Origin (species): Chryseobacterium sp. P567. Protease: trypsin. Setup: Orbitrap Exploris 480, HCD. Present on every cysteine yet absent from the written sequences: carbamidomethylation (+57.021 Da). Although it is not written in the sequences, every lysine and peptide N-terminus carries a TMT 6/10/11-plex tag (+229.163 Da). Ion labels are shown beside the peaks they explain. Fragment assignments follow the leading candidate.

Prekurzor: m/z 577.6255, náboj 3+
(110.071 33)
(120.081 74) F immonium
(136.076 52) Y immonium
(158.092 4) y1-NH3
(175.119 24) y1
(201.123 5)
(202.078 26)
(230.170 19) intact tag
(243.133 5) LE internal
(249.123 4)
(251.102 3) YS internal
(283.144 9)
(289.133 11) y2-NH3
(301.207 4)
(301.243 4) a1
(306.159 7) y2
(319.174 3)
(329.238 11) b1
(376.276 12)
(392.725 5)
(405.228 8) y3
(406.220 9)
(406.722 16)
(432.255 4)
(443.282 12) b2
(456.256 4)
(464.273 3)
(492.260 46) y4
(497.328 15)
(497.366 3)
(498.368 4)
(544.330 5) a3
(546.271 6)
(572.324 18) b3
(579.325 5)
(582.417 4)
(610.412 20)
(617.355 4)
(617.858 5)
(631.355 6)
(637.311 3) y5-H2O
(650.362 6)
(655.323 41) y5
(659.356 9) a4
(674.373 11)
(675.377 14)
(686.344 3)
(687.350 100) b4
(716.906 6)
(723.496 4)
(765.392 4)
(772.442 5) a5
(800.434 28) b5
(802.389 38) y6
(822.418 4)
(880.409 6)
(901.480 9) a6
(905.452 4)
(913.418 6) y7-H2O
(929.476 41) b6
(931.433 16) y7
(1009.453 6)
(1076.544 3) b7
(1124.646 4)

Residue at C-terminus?
Residue: arginine (R).

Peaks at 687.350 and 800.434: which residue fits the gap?
For a gap of 113.084, the match is leucine or isoleucine (L/I), with residue mass 113.084.

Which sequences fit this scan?
VNEDLEFYSVMR (99%)

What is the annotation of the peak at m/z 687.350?
Identity of m/z 687.350: b4 - the first 4 residues (VNED), charge 1+.

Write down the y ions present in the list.
y1, y2, y3, y4, y5, y6 and y7.

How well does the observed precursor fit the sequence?
Since the calculated m/z is 577.6255, the error works out to -0.1 ppm.

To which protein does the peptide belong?
GTPase Der (der, A0A3G5Z0D3, Chryseobacterium indologenes), residues 239 to 250.